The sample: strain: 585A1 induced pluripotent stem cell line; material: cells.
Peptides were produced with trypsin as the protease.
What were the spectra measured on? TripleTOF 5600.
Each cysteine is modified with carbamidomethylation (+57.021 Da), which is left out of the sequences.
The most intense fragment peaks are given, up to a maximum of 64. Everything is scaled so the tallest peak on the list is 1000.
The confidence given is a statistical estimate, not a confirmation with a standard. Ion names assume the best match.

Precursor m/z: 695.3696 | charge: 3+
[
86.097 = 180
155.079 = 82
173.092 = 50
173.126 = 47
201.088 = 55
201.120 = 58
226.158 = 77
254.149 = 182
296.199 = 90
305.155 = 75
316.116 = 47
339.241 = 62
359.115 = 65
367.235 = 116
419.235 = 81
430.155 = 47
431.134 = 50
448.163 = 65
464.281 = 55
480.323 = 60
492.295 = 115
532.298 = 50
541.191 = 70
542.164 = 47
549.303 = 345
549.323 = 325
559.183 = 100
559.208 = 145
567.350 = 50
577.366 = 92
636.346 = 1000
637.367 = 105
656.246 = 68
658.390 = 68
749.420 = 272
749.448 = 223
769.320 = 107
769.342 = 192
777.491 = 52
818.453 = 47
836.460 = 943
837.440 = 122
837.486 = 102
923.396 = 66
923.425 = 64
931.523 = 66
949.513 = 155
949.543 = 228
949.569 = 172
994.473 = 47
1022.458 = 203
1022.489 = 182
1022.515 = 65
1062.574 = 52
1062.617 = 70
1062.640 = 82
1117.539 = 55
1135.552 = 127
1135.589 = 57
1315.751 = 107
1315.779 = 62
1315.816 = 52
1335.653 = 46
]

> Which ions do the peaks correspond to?
492.295 [y_4], 549.323 [y_5], 636.346 [y_6], 749.420 [y_7], 836.460 [y_8], 949.543 [y_9], 1062.640 [y_10], 1315.779 [y_13], 658.390 [y_13(2+)], 201.088 [b_2], 316.116 [b_3], 431.134 [b_4], 559.208 [b_5], 656.246 [b_6], 769.342 [b_7], 923.425 [b_9], 1022.489 [b_10], 1135.552 [b_11], 1335.653 [b_13], 305.155 [y_2-NH3], 532.298 [y_5-NH3], 818.453 [y_8-H2O], 931.523 [y_9-H2O], 541.191 [b_5-H2O], 542.164 [b_5-NH3], 1117.539 [b_11-H2O], 173.092 [a_2], 254.149 [int. PGV], 367.235 [int. LPGV], 480.323 [int. PGVLL], 567.350 [int. PGVLLS], 86.097 [immonium L/I]

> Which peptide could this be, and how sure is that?
AEDDQPLPGVLLSLSGGLFR
ID confidence: confident

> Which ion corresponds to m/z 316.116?
m/z 316.116 is identified as b_3, representing the first 3 residues (AED), charge 1+.

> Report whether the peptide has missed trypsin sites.
The peptide contains none.

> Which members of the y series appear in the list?
y4, y5, y6, y7, y8, y9, y10 and y13.